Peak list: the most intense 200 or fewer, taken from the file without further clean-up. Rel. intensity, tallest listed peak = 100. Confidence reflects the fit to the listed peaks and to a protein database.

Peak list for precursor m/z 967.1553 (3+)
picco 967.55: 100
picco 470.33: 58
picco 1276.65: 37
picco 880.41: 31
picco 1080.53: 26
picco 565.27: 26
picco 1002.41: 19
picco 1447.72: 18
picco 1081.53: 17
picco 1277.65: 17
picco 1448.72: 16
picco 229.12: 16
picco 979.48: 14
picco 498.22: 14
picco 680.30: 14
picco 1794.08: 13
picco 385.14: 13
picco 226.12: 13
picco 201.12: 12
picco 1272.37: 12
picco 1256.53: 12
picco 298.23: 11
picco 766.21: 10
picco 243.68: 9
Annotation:
| m/z | ion |
|---|---|
| 565.27 | y5 |
| 680.30 | y6 |
| 880.41 | y8 |
| 979.48 | y9 |
| 1080.53 | y10 |
| 1276.65 | y12 |
| 1447.72 | y14 |
| 229.12 | b2 |
| 201.12 | a2 |
| 1081.53 | y10 M+1 |
| 1277.65 | y12 M+1 |
| 1448.72 | y14 M+1 |
Peptide: VEVNENDIVNVQVGNPVTVTVDAFGDR
Probability: 0.90
Molecular formula: C124H199N35O45
Error: +2.8 ppm
Matched intensity: 46%
Organism: Chlorobaculum tepidum
Precursor neutral mass: 2898.444 Da
Residues whose order the peaks leave open: V1-E2, V3-V13, G14-N15, P16-V17, T20-V21, A23-R27

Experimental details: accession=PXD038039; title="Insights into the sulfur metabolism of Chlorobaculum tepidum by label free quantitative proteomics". Organism of origin: Chlorobaculum tepidum TLS. The sample: material: whole cell lysate; time: 40 hours post incubation. The peptides come from proteins digested with trypsin. Fragmentation was done with HCD.